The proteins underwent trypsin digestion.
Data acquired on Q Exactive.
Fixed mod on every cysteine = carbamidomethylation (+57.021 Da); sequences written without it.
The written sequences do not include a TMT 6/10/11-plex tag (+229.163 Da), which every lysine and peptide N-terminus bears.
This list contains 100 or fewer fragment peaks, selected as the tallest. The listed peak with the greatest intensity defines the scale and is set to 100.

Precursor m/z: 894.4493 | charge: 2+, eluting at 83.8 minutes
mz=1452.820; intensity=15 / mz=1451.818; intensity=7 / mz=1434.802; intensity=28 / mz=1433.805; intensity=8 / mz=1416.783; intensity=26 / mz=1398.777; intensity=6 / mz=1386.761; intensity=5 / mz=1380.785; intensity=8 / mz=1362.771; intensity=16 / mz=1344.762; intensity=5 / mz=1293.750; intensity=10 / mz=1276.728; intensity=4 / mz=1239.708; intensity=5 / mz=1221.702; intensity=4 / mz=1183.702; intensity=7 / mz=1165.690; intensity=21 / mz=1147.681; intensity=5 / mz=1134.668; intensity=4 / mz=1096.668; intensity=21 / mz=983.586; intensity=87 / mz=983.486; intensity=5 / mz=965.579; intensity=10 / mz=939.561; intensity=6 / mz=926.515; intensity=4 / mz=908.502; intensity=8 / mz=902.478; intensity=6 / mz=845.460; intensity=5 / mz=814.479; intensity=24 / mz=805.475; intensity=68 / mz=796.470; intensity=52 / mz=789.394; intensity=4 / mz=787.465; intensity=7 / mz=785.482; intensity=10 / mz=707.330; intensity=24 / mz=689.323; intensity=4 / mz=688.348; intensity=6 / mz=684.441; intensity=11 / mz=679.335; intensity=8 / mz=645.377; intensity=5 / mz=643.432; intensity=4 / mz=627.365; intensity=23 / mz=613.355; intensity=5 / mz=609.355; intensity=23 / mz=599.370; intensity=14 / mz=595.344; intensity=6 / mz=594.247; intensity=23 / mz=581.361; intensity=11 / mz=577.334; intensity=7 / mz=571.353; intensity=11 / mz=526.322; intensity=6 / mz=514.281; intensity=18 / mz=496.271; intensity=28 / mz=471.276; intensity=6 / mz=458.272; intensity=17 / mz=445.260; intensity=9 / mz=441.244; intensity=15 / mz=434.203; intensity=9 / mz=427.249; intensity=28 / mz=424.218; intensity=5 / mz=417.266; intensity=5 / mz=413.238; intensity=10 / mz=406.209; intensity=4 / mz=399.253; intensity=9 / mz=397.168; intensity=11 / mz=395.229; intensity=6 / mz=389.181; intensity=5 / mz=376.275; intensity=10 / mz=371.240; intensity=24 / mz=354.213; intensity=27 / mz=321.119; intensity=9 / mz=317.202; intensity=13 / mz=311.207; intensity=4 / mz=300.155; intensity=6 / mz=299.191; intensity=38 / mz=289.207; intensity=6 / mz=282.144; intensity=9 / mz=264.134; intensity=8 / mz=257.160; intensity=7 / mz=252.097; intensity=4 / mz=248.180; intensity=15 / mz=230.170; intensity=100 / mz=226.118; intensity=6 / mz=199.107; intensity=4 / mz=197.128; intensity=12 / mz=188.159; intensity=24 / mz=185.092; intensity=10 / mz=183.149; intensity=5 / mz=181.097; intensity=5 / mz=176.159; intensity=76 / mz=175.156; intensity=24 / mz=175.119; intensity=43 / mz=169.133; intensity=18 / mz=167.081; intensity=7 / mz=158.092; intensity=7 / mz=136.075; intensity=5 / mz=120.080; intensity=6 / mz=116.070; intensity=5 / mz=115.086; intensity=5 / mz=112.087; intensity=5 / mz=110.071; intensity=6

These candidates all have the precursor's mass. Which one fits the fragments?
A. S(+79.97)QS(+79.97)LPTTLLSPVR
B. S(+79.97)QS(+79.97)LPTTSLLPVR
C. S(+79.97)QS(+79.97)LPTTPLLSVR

Option A. Per candidate, the matched b and y ions number 9 for A, 7 for B and 6 for C.

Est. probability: 0.95
Matched peaks: 175.119 -> y(1)+ | 371.240 -> y(3)+ | 458.272 -> y(4)+ | 571.353 -> y(5)+ | 684.441 -> y(6)+ | 785.482 -> y(7)+ | 983.586 -> y(9)+ | 1096.668 -> y(10)+ | 397.168 -> b(1)+ | 158.092 -> y(1)-NH3+ | 257.160 -> y(2)-NH3+ | 354.213 -> y(3)-NH3+ | 441.244 -> y(4)-NH3+ | 965.579 -> y(9)-H2O+ | 1165.690 -> y(11)-H3PO4+ | 1293.750 -> y(12)-H3PO4+ | 427.249 -> b(2)-H3PO4+ | 594.247 -> b(3)-H3PO4+ | 707.330 -> b(4)-H3PO4+ | 845.460 -> prec-H3PO4++ | 282.144 -> PTT-H2O internal | 300.155 -> PTT internal | 413.238 -> LPTT internal | 526.322 -> PTTLL internal | 613.355 -> PTTLLS internal | 112.087 -> R-NH3 immonium | 230.170 -> tag ion